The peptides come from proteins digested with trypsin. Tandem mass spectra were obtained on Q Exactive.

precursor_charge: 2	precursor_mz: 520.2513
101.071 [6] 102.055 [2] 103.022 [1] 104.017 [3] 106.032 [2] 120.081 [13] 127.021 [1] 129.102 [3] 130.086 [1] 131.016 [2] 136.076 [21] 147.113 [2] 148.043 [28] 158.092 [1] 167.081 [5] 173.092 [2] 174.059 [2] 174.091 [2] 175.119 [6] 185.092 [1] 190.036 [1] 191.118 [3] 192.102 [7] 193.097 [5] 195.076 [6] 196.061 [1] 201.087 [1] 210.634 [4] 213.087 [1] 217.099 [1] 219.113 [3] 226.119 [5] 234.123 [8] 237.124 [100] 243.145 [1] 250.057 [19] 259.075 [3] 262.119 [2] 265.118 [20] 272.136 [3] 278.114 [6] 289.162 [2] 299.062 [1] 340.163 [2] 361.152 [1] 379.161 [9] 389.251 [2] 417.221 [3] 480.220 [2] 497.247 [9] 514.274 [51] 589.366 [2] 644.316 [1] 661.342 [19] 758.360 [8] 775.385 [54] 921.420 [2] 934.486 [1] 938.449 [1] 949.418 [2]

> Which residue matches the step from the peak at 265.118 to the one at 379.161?
Between the peaks lies a gap of 114.043, matching asparagine (N), for which the residue mass is 114.043.

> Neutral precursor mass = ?
1038.488 Da = 2 × (m/z − 1.00728).

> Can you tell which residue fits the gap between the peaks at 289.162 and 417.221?
Delta = 128.059; match: glutamine (Q) (residue mass 128.059).

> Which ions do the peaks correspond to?
Imm-Q 101.07; Imm-F 120.08; Imm-Y 136.08; y(1)-NH3 158.09; y(1) 175.12; int PQ 226.12; int NF-CO 234.12; a(2) 237.12; int NF 262.12; b(2) 265.12; y(2)-NH3 272.14; int YN 278.11; y(2) 289.16; int PQN 340.16; b(3)-H2O 361.15; b(3) 379.16; y(3) 417.22; y(4)-NH3 497.25; y(4) 514.27; y(5)-NH3 644.32; y(5) 661.34; y(6)-NH3 758.36; y(6) 775.39; y(7)-NH3 921.42; y(7) 938.45

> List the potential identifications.
1. TYNFPQNR (0.99)